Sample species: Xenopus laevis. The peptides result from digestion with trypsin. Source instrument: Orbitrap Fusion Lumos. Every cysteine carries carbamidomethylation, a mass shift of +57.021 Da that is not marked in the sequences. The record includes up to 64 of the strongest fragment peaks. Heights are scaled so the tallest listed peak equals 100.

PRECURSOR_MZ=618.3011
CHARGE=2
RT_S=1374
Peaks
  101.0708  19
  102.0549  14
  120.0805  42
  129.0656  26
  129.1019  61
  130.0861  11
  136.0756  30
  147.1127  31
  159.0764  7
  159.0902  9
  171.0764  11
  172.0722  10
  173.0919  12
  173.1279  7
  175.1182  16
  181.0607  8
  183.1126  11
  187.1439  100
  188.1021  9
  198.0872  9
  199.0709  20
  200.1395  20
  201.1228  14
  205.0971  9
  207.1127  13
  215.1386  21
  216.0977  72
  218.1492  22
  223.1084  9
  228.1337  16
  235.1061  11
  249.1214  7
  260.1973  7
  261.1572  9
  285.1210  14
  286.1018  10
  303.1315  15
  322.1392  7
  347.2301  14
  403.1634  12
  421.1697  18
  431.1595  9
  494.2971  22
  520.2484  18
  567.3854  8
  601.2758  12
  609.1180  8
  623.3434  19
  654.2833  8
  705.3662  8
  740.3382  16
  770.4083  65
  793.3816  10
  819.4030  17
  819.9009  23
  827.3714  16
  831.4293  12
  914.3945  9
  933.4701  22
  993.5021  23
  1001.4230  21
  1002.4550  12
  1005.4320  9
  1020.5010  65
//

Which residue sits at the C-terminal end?
K, lysine.

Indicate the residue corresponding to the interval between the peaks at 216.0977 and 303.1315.
The residue mass of serine (S) is 87.0320, which matches the gap of 87.0338.

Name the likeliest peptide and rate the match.
TNSYFEFSLK (secure)

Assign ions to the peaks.
102.0549 (E immonium), 120.0805 (F immonium), 129.1019 (y1-H2O), 130.0861 (y1-NH3), 136.0756 (Y immonium), 147.1127 (y1), 188.1021 (a2), 198.0872 (b2-H2O), 199.0709 (b2-NH3), 216.0977 (b2), 260.1973 (y2), 285.1210 (b3-H2O), 286.1018 (b3-NH3), 303.1315 (b3), 347.2301 (y3), 494.2971 (y4), 623.3434 (y5), 770.4083 (y6), 933.4701 (y7), 1020.5010 (y8)
Further peaks fit a co-eluting peptide: FSSSSGYGGGSSR, charge 2, m/z 618.27; its peaks: 175.1182 (y1), 235.1061 (b2), 322.1392 (b3), 520.2484 (y6), 914.3945 (y10), 1001.4230 (y11)